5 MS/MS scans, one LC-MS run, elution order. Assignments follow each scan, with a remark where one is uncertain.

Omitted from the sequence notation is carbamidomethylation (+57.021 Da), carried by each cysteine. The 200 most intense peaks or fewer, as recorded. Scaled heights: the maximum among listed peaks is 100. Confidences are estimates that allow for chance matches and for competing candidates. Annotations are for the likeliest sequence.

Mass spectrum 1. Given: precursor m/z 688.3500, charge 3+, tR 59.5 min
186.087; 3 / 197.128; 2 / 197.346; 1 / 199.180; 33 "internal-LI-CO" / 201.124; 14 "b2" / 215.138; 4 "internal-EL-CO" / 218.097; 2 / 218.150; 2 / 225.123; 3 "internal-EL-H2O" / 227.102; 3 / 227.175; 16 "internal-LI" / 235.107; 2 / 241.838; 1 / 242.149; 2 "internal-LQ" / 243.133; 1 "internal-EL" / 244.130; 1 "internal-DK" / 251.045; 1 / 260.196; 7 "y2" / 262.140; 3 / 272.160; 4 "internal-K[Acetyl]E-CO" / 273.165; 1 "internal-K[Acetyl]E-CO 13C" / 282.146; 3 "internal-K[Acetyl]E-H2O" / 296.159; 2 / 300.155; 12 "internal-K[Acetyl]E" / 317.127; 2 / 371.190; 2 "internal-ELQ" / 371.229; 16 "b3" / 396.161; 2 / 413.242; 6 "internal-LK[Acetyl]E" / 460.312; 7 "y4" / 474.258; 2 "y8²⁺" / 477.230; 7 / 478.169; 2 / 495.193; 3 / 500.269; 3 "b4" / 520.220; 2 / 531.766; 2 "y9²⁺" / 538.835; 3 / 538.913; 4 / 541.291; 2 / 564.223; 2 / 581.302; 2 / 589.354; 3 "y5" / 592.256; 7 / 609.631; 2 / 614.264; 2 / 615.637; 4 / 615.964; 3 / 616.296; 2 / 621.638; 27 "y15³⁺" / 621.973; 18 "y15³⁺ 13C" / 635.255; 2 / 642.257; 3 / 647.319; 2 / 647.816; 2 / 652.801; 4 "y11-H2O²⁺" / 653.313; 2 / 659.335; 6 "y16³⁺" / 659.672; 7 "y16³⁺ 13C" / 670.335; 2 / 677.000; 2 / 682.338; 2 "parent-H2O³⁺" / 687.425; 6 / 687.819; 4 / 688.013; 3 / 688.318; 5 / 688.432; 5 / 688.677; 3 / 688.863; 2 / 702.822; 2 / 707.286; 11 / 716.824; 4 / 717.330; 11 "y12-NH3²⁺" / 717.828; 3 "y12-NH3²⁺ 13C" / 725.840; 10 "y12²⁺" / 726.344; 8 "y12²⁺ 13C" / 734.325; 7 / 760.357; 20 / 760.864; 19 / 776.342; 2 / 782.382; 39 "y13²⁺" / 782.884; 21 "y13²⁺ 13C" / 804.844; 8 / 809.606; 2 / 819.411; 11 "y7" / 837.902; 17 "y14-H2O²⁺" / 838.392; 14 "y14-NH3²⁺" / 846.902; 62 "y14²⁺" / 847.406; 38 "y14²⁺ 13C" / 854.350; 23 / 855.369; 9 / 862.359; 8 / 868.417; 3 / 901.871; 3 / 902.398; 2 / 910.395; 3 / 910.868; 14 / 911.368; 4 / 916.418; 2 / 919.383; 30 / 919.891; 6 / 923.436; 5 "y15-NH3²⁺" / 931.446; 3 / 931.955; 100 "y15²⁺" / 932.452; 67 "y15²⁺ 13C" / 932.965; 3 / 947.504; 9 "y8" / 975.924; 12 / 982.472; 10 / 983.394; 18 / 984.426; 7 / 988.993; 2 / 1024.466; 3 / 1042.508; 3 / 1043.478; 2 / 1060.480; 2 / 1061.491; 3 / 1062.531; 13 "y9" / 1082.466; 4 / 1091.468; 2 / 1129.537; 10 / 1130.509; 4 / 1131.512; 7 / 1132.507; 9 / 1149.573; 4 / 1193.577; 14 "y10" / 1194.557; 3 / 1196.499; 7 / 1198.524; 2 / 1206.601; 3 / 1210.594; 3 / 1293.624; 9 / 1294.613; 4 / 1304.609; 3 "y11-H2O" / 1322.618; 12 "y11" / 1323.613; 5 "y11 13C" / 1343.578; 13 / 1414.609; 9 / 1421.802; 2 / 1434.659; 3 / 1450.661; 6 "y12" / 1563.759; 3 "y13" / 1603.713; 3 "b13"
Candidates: {"SLK[Acetyl]ELQEMDKDDESLIK": 0.95}

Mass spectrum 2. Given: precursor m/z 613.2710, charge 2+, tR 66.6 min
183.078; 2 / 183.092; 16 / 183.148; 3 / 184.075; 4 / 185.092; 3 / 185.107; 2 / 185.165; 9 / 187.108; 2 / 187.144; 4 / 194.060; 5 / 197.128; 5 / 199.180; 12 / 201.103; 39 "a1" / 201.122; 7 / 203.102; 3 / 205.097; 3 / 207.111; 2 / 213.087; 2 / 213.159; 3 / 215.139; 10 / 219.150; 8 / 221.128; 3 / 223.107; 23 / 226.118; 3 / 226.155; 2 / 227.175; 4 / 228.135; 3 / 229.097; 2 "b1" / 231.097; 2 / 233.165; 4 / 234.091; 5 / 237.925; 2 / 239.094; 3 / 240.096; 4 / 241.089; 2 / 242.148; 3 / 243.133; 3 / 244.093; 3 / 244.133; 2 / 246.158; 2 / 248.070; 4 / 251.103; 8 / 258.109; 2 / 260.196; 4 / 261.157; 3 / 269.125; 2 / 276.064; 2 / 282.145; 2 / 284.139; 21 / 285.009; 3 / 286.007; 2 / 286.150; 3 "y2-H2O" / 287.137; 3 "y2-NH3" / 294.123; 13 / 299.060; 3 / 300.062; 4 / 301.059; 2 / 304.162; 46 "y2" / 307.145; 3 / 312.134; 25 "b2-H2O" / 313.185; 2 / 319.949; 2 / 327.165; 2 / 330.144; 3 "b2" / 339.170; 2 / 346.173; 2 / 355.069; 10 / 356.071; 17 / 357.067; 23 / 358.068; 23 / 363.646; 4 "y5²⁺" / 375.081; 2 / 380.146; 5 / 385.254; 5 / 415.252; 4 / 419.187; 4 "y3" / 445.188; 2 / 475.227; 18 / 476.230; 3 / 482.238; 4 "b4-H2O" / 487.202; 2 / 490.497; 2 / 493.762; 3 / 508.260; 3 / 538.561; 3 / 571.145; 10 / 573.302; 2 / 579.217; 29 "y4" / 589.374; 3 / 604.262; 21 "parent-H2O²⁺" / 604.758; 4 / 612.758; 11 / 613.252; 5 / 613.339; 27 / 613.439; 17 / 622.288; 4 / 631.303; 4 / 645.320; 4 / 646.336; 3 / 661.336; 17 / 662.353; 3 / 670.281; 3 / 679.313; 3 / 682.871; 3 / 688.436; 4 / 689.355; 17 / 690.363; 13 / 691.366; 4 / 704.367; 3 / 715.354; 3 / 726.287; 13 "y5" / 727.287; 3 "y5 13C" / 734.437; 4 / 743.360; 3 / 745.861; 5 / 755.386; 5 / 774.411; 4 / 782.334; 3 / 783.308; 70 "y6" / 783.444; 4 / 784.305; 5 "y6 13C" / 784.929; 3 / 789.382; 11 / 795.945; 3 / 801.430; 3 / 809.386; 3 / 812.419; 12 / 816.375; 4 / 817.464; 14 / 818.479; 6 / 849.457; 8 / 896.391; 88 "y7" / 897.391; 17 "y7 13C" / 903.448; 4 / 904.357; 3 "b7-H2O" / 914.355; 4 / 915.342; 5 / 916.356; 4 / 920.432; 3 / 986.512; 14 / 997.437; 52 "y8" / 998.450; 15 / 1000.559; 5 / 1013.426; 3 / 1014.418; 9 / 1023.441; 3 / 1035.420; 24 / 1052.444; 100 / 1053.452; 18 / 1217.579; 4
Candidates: {"[Acetyl]-WTLGFCDER": 0.99}

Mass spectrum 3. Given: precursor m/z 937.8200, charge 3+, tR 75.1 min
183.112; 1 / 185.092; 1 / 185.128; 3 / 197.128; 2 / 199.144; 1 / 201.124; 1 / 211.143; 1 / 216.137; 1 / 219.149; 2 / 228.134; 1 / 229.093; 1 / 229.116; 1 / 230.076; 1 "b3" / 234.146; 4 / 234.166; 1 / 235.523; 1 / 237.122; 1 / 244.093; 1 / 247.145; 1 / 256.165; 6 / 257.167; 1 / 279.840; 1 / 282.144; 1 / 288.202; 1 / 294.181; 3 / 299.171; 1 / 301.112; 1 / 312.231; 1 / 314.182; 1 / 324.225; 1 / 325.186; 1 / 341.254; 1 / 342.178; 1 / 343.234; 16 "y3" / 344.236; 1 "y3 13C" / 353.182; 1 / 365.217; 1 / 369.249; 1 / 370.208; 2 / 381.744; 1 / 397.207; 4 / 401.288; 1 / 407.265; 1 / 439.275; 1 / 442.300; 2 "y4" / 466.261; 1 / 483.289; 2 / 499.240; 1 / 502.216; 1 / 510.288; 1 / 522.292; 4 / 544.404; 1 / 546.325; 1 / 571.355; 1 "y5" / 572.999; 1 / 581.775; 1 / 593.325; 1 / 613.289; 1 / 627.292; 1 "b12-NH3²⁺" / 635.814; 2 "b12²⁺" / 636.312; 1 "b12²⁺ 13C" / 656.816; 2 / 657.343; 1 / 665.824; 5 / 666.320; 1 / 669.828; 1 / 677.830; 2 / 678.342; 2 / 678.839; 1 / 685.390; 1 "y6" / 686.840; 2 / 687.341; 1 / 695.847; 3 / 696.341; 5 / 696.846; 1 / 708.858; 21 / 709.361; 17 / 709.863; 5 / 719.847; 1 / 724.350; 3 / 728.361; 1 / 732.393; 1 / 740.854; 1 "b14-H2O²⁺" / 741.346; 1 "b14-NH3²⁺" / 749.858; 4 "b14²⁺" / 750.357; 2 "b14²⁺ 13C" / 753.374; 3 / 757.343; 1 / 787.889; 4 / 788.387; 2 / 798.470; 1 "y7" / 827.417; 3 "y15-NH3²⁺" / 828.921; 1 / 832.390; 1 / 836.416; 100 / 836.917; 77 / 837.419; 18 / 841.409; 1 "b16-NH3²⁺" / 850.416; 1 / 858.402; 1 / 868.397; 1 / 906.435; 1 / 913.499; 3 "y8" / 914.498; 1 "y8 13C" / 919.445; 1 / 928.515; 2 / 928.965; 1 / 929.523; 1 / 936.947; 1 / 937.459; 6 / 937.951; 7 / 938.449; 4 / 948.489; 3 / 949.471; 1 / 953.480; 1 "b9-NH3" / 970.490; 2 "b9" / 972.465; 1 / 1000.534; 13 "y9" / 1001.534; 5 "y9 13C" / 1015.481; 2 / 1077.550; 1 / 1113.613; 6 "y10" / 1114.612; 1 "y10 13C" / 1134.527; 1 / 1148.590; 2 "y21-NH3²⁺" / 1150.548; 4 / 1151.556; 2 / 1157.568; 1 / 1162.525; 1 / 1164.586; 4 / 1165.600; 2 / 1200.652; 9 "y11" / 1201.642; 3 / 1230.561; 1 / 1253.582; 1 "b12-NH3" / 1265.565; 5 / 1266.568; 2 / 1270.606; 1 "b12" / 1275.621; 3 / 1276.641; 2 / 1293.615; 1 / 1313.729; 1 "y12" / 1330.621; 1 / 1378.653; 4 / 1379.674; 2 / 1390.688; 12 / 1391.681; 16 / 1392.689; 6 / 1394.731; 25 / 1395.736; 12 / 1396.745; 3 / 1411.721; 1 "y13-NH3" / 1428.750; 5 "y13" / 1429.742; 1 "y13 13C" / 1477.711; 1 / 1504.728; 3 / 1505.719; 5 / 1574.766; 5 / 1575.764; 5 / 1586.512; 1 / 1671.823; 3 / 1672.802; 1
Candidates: {"GGN[Deamidated]LRDKLDGNELDLSLSDLNEVPVK": 0.55, "GGNLRDKLDGN[Deamidated]ELDLSLSDLNEVPVK": 0.35}
Too few site-determining ions to place the modification firmly.

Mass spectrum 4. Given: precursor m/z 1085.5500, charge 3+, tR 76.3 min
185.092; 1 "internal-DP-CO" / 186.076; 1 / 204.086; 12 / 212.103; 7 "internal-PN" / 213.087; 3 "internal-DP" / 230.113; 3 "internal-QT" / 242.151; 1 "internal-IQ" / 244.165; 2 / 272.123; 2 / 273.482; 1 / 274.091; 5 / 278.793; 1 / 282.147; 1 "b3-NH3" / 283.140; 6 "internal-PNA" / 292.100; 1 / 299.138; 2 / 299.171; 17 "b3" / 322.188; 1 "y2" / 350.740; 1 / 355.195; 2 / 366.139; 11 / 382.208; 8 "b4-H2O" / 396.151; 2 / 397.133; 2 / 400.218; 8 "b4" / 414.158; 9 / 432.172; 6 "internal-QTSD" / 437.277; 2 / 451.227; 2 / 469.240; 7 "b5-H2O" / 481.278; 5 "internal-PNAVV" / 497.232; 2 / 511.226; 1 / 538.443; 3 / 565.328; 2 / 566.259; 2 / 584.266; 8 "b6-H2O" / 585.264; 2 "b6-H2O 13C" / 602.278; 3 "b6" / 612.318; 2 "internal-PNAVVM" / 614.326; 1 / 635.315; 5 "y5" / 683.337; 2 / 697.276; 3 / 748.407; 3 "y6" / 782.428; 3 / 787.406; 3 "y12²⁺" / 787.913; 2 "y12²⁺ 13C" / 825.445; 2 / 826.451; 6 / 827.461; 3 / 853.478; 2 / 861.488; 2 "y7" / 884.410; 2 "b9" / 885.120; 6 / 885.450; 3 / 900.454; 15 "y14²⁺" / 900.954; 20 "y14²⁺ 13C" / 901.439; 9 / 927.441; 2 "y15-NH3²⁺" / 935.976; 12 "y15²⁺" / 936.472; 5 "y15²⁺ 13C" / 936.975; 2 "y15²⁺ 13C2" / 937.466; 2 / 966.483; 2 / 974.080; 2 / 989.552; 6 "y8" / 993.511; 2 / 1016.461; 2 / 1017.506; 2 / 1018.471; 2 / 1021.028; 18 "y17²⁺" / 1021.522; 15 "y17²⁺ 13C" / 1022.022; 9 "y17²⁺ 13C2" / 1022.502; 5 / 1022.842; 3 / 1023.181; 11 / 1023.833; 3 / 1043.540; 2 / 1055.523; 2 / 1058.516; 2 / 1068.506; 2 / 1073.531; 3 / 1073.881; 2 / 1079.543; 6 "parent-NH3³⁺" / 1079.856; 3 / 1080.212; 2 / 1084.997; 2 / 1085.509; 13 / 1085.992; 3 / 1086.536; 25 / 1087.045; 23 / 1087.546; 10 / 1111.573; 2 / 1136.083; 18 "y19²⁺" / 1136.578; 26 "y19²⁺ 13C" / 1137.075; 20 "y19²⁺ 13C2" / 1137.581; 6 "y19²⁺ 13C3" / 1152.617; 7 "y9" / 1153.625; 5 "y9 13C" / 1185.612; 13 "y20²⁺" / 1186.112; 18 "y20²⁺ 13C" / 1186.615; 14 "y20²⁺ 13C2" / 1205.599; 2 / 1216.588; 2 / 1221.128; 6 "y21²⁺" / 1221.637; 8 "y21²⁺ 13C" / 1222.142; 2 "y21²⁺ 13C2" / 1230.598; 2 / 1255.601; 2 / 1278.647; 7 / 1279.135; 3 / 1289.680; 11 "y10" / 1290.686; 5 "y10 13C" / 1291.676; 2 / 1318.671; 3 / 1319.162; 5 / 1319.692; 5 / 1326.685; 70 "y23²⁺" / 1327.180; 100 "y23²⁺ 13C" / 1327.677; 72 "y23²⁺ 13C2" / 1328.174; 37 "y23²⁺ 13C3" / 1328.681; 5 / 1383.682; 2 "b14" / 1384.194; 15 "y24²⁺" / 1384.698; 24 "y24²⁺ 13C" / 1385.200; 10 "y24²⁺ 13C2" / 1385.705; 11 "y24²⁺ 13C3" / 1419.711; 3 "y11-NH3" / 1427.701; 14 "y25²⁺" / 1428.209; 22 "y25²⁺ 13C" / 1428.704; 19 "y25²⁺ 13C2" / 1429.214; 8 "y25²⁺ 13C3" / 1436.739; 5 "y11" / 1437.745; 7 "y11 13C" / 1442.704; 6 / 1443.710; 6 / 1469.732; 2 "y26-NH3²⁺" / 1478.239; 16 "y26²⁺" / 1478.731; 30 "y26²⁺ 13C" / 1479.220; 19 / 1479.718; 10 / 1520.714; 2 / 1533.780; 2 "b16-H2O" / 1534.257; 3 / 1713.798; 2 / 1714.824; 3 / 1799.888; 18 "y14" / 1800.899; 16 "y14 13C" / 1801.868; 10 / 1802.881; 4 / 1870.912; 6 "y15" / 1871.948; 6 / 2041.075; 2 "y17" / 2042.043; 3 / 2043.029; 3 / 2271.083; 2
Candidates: {"GIQTSDPNAVVMGLAPEHFHYQILNQAFR via the M+1 peak": 0.90}

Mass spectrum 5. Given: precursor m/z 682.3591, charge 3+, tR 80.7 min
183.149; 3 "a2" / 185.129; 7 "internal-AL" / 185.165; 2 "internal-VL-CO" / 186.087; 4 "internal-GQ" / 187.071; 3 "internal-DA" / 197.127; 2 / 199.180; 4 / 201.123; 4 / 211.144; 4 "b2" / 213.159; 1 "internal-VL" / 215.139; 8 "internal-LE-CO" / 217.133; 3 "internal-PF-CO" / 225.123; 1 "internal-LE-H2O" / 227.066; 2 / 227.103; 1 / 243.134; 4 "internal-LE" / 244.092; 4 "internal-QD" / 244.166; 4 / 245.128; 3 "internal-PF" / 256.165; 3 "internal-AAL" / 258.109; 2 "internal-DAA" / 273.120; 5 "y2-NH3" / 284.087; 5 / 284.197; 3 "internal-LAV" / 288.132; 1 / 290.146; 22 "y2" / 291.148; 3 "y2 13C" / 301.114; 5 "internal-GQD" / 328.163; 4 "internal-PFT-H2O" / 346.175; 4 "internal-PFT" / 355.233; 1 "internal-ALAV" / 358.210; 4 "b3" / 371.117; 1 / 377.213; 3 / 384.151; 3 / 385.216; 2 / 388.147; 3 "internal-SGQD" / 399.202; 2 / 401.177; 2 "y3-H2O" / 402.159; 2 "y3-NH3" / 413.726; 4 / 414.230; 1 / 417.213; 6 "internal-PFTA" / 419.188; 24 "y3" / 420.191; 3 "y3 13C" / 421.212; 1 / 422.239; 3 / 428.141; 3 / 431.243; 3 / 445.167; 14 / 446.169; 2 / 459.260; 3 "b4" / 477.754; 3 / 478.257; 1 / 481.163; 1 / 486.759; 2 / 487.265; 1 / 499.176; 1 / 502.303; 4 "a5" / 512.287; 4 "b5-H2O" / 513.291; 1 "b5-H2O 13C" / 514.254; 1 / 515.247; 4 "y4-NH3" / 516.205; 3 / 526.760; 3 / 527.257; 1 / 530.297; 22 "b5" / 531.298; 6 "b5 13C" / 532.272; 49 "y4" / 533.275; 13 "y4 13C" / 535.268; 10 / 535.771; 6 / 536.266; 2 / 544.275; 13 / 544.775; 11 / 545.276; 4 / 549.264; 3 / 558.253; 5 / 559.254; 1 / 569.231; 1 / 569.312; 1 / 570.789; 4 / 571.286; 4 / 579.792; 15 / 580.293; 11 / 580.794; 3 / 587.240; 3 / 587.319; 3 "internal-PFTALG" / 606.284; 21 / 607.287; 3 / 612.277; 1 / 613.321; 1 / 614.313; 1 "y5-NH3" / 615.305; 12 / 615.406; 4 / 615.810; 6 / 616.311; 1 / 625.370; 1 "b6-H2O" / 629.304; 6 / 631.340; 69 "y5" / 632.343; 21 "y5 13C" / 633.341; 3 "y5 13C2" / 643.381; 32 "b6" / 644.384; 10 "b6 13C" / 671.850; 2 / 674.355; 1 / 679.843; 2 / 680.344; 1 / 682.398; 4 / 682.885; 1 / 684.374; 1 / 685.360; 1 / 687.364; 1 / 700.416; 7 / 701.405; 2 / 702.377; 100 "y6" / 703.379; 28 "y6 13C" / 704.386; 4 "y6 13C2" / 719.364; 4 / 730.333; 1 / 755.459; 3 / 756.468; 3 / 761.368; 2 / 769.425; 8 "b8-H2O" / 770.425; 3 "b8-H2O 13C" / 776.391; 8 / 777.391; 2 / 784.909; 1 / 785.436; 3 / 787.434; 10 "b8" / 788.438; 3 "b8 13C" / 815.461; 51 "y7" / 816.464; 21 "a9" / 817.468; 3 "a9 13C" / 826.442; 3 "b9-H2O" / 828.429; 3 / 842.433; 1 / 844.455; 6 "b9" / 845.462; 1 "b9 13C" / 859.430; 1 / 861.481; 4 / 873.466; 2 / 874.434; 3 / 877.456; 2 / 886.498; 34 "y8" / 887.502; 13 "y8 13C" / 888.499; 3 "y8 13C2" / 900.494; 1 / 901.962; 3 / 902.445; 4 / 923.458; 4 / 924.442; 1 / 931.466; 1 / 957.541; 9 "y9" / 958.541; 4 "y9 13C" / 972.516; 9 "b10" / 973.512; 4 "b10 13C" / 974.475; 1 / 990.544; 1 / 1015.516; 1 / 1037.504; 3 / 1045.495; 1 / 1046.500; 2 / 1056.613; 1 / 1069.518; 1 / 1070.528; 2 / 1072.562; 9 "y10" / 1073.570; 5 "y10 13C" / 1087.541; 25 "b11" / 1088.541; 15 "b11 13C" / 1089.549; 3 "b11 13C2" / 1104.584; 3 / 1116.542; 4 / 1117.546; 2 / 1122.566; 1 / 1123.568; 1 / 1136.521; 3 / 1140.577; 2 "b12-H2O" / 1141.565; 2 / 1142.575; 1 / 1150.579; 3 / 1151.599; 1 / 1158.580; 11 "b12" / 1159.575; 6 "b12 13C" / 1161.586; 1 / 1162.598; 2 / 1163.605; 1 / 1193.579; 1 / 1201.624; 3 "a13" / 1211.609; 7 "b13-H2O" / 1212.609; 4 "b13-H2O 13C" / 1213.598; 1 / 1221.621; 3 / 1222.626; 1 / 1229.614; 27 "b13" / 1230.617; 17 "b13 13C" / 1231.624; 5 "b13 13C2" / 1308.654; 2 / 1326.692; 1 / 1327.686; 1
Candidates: {"LPFTALGSGQDAALAVLEDR via the M+1 peak": 0.90}

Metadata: The sample was taken from Homo sapiens. Conditions of this sample: material: exosomes (extracellular vesicles) from AML blasts; clinical group: acute myeloid leukemia; method: LC-MS/MS, Q Exactive. Cleavage enzyme: trypsin. Fragmentation mode: HCD.